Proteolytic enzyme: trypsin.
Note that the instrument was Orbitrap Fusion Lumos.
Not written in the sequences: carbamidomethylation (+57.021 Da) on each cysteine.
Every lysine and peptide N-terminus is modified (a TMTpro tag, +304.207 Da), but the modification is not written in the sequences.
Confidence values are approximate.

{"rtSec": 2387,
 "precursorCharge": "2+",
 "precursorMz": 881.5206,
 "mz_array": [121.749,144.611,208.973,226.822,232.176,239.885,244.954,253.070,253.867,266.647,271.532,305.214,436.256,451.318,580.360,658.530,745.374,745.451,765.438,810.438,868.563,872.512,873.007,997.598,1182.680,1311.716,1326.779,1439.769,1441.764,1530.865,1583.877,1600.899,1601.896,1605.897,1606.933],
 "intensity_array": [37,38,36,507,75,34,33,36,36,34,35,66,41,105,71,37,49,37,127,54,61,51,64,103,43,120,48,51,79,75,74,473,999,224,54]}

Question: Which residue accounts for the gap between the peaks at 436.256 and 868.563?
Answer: With a residue mass of 432.302, lysine (K) with a TMTpro tag matches the gap of 432.307.

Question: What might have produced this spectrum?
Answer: MKEGQEK
ID confidence: confident, 99%
Also possible: n/a

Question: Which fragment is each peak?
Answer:
305.214,cleaved tag
436.256,b1
451.318,y1
580.360,y2
765.438,y4
868.563,b2
872.512,parent-H2O++
873.007,parent-NH3++
997.598,b3
1182.680,b5
1311.716,b6
1326.779,y6

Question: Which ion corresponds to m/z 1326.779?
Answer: The annotation at m/z 1326.779 is y6, which stands for the last 6 residues (KEGQEK), charge 1+.

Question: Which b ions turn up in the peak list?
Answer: b1, b2, b3, b5 and b6.

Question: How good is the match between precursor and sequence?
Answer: The theoretical m/z is 881.5211, which gives an error of -0.6 ppm.